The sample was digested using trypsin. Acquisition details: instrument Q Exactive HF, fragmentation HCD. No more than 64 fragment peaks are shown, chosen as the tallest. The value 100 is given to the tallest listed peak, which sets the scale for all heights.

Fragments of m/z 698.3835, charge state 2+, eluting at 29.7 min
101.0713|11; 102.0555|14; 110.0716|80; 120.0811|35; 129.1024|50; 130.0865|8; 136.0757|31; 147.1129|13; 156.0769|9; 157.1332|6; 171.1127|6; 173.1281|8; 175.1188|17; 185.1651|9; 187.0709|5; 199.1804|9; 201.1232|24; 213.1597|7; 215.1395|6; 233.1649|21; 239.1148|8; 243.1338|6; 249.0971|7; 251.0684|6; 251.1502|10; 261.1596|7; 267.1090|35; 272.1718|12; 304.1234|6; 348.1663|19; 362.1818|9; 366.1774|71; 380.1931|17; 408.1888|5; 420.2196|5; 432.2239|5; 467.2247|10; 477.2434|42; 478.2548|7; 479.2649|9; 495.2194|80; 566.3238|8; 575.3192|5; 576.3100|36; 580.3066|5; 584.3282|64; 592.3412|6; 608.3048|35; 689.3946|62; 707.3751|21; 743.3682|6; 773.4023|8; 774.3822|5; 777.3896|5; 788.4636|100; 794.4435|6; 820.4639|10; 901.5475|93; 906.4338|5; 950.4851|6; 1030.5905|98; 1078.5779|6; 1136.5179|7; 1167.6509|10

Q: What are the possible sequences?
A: DIHEIVLVGGSTR [almost certain]

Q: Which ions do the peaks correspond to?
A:
y(1): 175.12
y(4): 420.22
y(5): 477.24
y(6): 576.31
y(7): 689.39
y(8): 788.46
y(9): 901.55
y(10): 1030.59
y(11): 1167.65
y(11) 2+: 584.33
b(3): 366.18
b(4): 495.22
b(5): 608.30
b(6): 707.38
b(7): 820.46
y(11)-H2O 2+: 575.32
b(3)-H2O: 348.17
a(2): 201.12
a(4): 467.22
a(5): 580.31
int IV-CO: 185.17
int IV: 213.16
int EI-CO: 215.14
int HE-CO: 239.11
int EI: 243.13
int HE-H2O: 249.10
int IH: 251.15
int HE: 267.11
int IHE-H2O: 362.18
int IHE: 380.19
int HEIV: 479.26
imm E: 102.06
imm H: 110.07